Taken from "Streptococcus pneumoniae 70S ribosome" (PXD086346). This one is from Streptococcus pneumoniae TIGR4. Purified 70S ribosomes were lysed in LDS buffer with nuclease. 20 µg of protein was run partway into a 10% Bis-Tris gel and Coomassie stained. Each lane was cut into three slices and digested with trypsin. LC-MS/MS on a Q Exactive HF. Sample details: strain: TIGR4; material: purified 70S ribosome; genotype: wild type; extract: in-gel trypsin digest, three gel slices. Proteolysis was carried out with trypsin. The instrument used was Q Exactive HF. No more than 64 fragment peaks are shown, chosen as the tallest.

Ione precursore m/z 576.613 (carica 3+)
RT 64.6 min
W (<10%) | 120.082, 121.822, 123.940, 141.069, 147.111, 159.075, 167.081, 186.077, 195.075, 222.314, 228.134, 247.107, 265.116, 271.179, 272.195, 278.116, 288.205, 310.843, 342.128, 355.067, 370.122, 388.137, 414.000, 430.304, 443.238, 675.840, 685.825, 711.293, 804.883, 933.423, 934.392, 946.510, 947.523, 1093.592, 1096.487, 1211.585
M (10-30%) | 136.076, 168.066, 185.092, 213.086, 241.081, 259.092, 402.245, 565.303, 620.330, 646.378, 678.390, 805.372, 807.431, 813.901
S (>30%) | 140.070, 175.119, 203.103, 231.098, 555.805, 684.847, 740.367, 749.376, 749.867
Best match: TEEEEFREIYNIR (very strong)
PTMs: none
Theoretical neutral mass: 1726.8162 Da
Share of listed intensity explained: 67%
Backbone bonds with an ion: 11 of 12
Measured neutral mass: 1726.817 Da
Explained peaks: 120.082 immonium F, 136.076 immonium Y, 175.119 y1, 203.103 a2, 213.086 b2-H2O, 228.134 int NI, 231.098 b2, 241.081 int EE-H2O, 259.092 int EE, 271.179 y2-NH3, 278.116 int YN, 288.205 y2, 342.128 b3-H2O, 370.122 int EEE-H2O, 388.137 int EEE, 402.245 y3, 555.805 y8++, 565.303 y4, 620.330 y9++, 675.840 y10-H2O++, 678.390 y5, 684.847 y10++, 740.367 y11-H2O++, 749.376 y11++, 804.883 y12-H2O++, 805.372 y12-NH3++, 807.431 y6, 813.901 y12++, 946.510 y7-NH3, 1093.592 y8-NH3